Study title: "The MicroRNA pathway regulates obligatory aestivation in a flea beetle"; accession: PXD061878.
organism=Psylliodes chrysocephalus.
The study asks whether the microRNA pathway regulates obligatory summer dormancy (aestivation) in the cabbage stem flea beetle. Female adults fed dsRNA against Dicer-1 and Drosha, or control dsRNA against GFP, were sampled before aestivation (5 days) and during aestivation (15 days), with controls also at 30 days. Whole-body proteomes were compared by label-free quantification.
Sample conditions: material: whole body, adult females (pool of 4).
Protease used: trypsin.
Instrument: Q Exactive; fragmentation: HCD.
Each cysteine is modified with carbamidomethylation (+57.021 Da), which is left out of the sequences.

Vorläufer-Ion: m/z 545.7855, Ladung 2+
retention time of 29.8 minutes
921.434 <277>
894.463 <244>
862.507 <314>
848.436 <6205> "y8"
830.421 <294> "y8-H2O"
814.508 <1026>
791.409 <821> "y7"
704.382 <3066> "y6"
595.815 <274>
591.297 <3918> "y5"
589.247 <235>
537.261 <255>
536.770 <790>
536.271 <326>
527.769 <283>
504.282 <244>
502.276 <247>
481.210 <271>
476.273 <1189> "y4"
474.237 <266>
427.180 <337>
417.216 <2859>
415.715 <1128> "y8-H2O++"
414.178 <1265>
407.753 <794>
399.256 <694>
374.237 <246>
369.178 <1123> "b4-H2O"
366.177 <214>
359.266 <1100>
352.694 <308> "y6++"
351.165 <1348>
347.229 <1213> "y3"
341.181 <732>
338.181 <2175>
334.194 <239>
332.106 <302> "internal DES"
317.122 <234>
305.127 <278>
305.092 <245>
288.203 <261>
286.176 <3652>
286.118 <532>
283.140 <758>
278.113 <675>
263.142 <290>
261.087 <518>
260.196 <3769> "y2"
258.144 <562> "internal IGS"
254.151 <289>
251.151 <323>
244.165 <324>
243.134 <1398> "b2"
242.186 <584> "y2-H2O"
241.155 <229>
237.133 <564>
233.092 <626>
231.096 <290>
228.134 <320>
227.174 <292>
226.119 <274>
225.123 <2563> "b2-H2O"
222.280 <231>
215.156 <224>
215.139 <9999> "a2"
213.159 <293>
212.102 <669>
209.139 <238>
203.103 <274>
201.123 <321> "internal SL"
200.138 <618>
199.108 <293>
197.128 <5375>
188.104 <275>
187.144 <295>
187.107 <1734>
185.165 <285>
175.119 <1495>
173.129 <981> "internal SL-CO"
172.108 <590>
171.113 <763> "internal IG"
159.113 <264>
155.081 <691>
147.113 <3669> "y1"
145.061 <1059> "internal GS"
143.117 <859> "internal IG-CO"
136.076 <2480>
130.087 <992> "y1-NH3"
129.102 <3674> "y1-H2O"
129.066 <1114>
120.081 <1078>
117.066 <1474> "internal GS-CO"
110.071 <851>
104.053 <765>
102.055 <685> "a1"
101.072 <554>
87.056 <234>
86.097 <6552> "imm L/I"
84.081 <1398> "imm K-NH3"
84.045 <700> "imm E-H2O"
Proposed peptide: EIGSLDESIK
P(correct): 0.99
PTMs: none
Monoisotopic mass: 1089.5554 Da
Precursor error: +1.0 ppm
Source protein: Prefoldin subunit 1 (PSYICH_LOCUS8897, A0A9P0GGB2)
Protein's organism: Psylliodes chrysocephalus
Neutral mass: 1089.556 Da